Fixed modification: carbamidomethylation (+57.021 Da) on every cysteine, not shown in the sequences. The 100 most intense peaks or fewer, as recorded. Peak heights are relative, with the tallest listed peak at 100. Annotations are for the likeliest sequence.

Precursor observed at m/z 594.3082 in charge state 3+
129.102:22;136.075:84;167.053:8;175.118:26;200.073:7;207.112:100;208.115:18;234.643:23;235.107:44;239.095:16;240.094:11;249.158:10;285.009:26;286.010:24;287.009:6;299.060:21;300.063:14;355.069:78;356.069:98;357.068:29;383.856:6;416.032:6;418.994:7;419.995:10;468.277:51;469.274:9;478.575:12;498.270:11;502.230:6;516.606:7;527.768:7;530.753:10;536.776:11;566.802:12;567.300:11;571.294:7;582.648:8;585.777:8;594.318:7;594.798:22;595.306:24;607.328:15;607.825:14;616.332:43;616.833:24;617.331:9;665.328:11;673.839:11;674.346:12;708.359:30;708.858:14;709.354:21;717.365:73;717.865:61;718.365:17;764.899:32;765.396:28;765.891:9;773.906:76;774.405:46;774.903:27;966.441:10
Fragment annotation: y1 +R 175.118, y3 +HR 468.277, y3²⁺ 234.643, y8²⁺ 498.270, y9²⁺ +H 566.802, y10²⁺ +V 616.332, y11²⁺ +D 673.839, y12²⁺ +S 717.365, y12³⁺ 478.575, y13²⁺ +L 773.906, b2 +AY 235.107, y10-H2O²⁺ 607.328, y11-NH3²⁺ 665.328, y12-H2O²⁺ 708.359, y13-H2O²⁺ 764.899, a2 207.112, immonium Y 136.075, a2+i 208.115, y9²⁺+i 567.300, y10-H2O²⁺+i 607.825, y10²⁺+i 616.833, y10²⁺+2i 617.331, y11²⁺+i 674.346, y12-H2O²⁺+i 708.858, y12-H2O²⁺+2i 709.354, y12²⁺+i 717.865, y12²⁺+2i 718.365, y13-H2O²⁺+i 765.396, y13-H2O²⁺+2i 765.891, y13²⁺+i 774.405, y13²⁺+2i 774.903
Putative peptide: AYLSDVHAEVIDHRR
Conf.: secure
Runners-up: none in contention
Mods: none | Calculated mass: 1779.9016 Da | Precursor mass error: +0.6 ppm | Matched intensity: 64% | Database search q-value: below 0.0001 | Source protein: Phosphatase (BATR1942_03195, A0ABN3Z705) | Location: 166-180

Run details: Sample: Bacillus atrophaeus ATCC 9372. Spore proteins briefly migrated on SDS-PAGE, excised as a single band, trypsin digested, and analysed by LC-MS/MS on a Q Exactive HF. Sample details: strain: ATCC 9372; material: spores; extract: SDS-PAGE single band, trypsin digest. Digestion was done with trypsin. Note that the instrument was Q Exactive HF.